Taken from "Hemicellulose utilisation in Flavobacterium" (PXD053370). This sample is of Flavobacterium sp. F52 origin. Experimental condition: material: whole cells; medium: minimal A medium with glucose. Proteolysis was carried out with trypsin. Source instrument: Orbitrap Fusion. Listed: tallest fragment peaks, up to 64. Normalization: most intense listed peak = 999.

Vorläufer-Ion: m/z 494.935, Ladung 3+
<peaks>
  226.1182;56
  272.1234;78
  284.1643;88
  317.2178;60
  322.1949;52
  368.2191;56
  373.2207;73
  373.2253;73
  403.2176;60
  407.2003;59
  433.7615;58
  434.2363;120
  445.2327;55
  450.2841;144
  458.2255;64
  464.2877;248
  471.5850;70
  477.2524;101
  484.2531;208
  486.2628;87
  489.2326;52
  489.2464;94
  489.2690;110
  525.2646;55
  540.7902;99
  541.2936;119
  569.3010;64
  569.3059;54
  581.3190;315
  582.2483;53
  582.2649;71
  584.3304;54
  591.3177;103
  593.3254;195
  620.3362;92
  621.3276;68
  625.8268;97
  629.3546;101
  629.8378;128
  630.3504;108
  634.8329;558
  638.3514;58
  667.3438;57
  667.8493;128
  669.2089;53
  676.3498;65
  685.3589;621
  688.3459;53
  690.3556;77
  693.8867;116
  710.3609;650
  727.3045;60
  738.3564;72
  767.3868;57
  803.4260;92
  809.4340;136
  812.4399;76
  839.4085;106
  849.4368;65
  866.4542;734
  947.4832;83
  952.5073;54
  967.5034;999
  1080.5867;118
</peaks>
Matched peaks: 450.2841 y3 +FRK, 581.3190 y4 +M, 710.3609 y5 +E, 809.4340 y6 +V, 866.4542 y7 +G, 967.5034 y8 +T, 484.2531 y8++, 1080.5867 y9 +I, 540.7902 y9++, 591.3177 y10++ +T, 634.8329 y11++ +S, 685.3589 y12++ +T, 403.2176 b4, 849.4368 y7-NH3, 625.8268 y11-H2O++, 676.3498 y12-H2O++, 284.1643 b3-H2O, 489.2690 precursor-NH3+++, 541.2936 y9++ isotope
Putative peptide: LTSTITGVEMFRK
Estimated confidence: 99%
Matched intensity: 59%; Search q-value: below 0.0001; Neutral mass: 1481.783 Da; Residues the ladder does not order: F11-K13